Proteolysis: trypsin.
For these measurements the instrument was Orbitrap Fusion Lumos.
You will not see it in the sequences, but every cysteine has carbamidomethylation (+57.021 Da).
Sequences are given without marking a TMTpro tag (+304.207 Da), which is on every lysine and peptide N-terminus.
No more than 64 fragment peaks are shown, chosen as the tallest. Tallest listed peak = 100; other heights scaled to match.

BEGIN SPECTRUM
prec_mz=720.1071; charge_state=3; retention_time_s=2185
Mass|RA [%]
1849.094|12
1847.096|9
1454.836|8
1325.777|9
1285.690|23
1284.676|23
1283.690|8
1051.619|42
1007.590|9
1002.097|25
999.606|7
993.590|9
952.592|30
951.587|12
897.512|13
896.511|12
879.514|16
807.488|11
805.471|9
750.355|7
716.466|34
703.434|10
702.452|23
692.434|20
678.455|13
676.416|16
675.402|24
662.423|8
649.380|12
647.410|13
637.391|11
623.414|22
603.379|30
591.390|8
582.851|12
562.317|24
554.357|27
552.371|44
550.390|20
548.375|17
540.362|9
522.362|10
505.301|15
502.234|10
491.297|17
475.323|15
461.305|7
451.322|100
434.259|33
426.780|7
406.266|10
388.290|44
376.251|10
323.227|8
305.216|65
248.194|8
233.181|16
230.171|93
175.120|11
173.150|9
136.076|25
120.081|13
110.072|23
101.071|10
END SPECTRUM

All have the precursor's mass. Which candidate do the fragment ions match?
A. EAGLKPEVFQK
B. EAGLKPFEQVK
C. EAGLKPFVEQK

Final answer: B, EAGLKPFEQVK. For the b and y ions, the match counts are 7 for A, 11 for B and 9 for C.

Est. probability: 99%
Peak identities:
101.071  immonium Q
120.081  immonium F
305.216  intact tag
406.266  a1
434.259  b1
451.322  y1
502.234  internal PFEQ
505.301  b2
550.390  y2
554.357  b5^2
562.317  b3
647.410  a4
675.402  b4
676.416  b7^2
678.455  y3
807.488  y4
1051.619  y6